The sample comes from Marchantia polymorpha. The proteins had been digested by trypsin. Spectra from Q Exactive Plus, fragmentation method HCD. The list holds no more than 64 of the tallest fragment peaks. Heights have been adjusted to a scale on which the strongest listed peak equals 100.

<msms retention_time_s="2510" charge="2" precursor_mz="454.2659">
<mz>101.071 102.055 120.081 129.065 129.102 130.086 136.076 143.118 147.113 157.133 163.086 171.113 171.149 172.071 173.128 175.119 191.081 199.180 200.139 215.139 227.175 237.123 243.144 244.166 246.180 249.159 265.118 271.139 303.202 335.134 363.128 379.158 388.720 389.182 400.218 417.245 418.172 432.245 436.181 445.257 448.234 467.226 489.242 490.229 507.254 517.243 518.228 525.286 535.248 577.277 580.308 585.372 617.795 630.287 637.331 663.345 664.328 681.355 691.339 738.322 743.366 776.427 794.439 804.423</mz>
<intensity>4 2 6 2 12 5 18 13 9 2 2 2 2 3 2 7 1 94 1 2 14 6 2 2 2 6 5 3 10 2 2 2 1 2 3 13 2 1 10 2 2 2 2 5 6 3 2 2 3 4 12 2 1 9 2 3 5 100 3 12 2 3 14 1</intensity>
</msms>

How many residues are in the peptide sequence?
8 residues in total.

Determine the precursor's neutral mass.
By the relation M = (m/z − 1.00728) × 2, M is 906.517 Da.

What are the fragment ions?
147.113 [y1] | 246.180 [y2] | 303.202 [y3] | 417.245 [y4] | 580.308 [y5] | 681.355 [y6] | 794.439 [y7] | 227.175 [b2] | 129.102 [y1-H2O] | 130.086 [y1-NH3] | 400.218 [y4-NH3] | 663.345 [y6-H2O] | 664.328 [y6-NH3] | 776.427 [y7-H2O] | 388.720 [y7-H2O++] | 199.180 [a2] | 445.257 [parent-H2O++] | 172.071 [NG internal] | 215.139 [IT internal] | 237.123 [TY-CO internal] | 265.118 [TY internal] | 271.139 [NGV internal] | 335.134 [YNG internal] | 379.158 [TYN internal] | 436.181 [TYNG internal] | 136.076 [imm(Y)]

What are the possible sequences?
LITYNGVK [near certain, 99%]